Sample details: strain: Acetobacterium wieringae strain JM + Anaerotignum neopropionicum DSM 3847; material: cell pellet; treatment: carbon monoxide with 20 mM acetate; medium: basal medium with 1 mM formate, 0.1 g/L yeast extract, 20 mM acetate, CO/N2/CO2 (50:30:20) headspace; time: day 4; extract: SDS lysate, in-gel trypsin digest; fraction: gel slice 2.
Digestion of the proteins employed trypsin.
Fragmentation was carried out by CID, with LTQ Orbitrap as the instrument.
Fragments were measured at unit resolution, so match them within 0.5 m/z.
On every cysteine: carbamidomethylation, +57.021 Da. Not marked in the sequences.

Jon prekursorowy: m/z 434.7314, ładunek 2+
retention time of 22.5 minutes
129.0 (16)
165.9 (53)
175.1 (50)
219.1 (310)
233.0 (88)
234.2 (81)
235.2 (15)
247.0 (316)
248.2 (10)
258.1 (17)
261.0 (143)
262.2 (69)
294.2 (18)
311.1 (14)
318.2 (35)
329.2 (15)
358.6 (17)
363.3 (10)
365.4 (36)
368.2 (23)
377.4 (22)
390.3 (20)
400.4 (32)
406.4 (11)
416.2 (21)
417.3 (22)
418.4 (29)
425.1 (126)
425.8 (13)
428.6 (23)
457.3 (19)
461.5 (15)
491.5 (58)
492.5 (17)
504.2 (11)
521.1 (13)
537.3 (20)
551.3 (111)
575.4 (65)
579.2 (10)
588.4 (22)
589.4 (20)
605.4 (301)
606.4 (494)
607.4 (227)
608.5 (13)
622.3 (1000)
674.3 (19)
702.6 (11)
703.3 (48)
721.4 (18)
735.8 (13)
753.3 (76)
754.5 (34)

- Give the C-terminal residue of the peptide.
  The residue is phenylalanine (F).

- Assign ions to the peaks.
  [(165.9, "y1"), (219.1, "a2"), (247.0, "b2"), (318.2, "b3"), (365.4, "y3"), (551.3, "y5"), (575.4, "b6"), (622.3, "y6")]

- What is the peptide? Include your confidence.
  FVADAAKF [0.99]